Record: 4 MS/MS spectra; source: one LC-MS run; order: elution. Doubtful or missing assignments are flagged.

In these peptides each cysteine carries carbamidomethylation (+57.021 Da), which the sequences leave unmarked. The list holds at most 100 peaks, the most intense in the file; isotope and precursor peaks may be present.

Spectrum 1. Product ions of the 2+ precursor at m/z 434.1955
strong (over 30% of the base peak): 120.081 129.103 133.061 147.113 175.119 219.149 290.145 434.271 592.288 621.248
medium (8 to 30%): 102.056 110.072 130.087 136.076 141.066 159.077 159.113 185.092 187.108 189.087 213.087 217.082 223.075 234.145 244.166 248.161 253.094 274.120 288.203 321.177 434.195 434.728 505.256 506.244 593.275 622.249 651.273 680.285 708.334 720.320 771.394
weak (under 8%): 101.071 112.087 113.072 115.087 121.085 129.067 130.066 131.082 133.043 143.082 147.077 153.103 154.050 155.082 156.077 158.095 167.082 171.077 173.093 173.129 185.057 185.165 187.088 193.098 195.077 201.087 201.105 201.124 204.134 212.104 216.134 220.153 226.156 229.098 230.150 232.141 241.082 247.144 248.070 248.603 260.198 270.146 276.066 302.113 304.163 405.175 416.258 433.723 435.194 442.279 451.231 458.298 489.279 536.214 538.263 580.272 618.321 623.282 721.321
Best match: FVSEDDR [toss-up]
Peak assignments:
* 102.056 = imm. E
* 112.087 = imm. R-NH3
* 120.081 = imm. F
* 121.085 = imm. F 13C
* 158.095 = y1-NH3+
* 175.119 = y1+
* 219.149 = a2+
* 220.153 = a2+ 13C
* 247.144 = b2+
* 290.145 = y2+
* 405.175 = y3+
* 434.195 = parent++
* 621.248 = y5+
* 622.249 = y5+ 13C
* 720.320 = y6+
* 721.321 = y6+ 13C

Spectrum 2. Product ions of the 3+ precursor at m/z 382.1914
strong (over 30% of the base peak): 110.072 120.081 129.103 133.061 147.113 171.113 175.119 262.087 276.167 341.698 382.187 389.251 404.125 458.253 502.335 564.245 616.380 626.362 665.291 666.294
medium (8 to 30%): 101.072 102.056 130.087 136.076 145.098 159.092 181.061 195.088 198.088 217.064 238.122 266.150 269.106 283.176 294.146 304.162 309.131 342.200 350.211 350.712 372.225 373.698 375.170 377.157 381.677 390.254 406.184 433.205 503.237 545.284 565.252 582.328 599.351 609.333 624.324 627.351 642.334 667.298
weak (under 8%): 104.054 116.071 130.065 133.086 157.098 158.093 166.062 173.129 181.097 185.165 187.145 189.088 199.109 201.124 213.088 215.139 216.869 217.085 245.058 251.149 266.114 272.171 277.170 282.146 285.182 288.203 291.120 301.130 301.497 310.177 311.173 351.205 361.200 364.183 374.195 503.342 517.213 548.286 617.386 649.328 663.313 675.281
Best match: GHNPPPSPWR [very likely]
Peak assignments:
* 110.072 = imm. H
* 158.093 = y1-NH3+
* 159.092 = imm. W
* 175.119 = y1+
* 195.088 = b2+
* 291.120 = b3-H2O+
* 309.131 = b3+
* 361.200 = y2+
* 406.184 = b4+
* 458.253 = y3+
* 503.237 = b5+
* 545.284 = y4+
* 624.324 = y5-H2O+
* 642.334 = y5+

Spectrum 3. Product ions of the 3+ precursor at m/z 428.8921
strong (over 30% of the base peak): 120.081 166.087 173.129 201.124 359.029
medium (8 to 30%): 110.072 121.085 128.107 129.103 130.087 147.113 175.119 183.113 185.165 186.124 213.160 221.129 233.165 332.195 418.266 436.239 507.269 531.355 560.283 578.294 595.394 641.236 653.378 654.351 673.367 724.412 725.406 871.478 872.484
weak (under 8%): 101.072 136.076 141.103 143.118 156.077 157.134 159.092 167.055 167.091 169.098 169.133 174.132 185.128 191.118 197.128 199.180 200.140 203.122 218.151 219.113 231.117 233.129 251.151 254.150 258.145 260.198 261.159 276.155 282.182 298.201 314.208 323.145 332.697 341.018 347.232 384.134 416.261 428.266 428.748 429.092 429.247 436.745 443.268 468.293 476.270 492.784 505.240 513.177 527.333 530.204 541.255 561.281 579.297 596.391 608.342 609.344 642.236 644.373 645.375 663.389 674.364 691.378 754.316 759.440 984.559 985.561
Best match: DMHEQIIASIK [very likely]
Peak assignments:
* 101.072 = imm. Q
* 110.072 = imm. H
* 129.103 = y1-H2O+
* 130.087 = y1-NH3+
* 147.113 = y1+
* 201.124 = y4-NH3++
* 260.198 = y2+
* 314.208 = y6-NH3++
* 347.232 = y3+
* 384.134 = b3+
* 418.266 = y4+
* 513.177 = b4+
* 531.355 = y5+
* 641.236 = b5+
* 642.236 = b5+ 13C
* 754.316 = b6+

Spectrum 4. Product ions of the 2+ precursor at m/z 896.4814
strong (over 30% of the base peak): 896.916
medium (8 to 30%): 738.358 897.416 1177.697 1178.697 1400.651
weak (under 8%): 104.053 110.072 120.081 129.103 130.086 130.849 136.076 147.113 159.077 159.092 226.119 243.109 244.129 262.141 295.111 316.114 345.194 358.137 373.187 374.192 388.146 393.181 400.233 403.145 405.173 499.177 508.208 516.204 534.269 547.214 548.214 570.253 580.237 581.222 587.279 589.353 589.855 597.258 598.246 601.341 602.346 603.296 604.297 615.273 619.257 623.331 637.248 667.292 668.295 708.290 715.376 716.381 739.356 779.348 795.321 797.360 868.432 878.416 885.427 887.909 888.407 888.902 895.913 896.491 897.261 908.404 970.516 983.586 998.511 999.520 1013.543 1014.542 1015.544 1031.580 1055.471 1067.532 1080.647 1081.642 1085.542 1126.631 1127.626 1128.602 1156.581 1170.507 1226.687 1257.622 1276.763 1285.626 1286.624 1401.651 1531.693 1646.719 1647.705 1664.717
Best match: SADNQVPPPVSAALQGIK [very likely]
Peak assignments:
* 129.103 = y1-H2O+
* 130.086 = y1-NH3+
* 147.113 = y1+
* 159.077 = b2+
* 358.137 = int(DNQ)
* 388.146 = b4+
* 499.177 = b5-NH3+
* 516.204 = b5+
* 587.279 = a6+
* 589.353 = y12++
* 589.855 = y12++ 13C
* 597.258 = b6-H2O+
* 598.246 = b6-NH3+
* 615.273 = b6+
* 896.491 = parent++
* 983.586 = y10+
* 1080.647 = y11+
* 1081.642 = y11+ 13C
* 1177.697 = y12+
* 1178.697 = y12+ 13C
* 1276.763 = y13+

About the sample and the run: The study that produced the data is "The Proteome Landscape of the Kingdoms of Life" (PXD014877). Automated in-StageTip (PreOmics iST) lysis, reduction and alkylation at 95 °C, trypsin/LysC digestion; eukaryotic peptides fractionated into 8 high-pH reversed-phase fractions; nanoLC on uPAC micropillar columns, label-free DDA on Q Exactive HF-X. Sample details: organism: Gallus gallus; fraction: high-pH fraction 7. enzyme=trypsin. Dissociation method: HCD.